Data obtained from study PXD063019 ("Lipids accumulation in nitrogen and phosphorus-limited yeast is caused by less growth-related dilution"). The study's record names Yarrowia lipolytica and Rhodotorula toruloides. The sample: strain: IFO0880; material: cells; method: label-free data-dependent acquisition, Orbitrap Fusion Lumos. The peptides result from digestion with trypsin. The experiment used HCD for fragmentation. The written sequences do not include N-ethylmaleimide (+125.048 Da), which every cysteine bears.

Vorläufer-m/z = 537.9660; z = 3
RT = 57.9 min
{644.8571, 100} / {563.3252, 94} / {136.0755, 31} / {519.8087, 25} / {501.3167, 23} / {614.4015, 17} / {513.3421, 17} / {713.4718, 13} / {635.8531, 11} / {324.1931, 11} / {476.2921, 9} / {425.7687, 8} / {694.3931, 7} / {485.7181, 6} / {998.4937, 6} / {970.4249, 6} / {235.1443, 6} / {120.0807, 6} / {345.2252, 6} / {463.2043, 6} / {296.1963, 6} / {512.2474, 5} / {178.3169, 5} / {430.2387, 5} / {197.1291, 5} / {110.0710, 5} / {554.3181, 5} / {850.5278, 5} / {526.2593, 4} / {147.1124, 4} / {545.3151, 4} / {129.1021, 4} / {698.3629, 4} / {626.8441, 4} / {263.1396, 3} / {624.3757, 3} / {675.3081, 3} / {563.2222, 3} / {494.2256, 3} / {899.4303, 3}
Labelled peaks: y12++ = 644.8571, y11++ = 563.3252, immonium Y = 136.0755, y10++ = 519.8087, y5 = 501.3167, y6 = 614.4015, y7 = 713.4718, y12-H2O++ = 635.8531, b3 = 324.1931, y9++ = 476.2921, y8++ = 425.7687, y13++ = 694.3931, b9 = 998.4937, int VY-CO = 235.1443, y3 = 345.2252, a3 = 296.1963, y12+++ = 430.2387, a2 = 197.1291, immonium H = 110.0710, y11-H2O++ = 554.3181, y8 = 850.5278, int VY = 263.1396, b8 = 899.4303
Proposed sequence: (-18.01)-ELVYSSTHVIGVGIR (prob. 75%)
Neutral mass: 1610.876 Da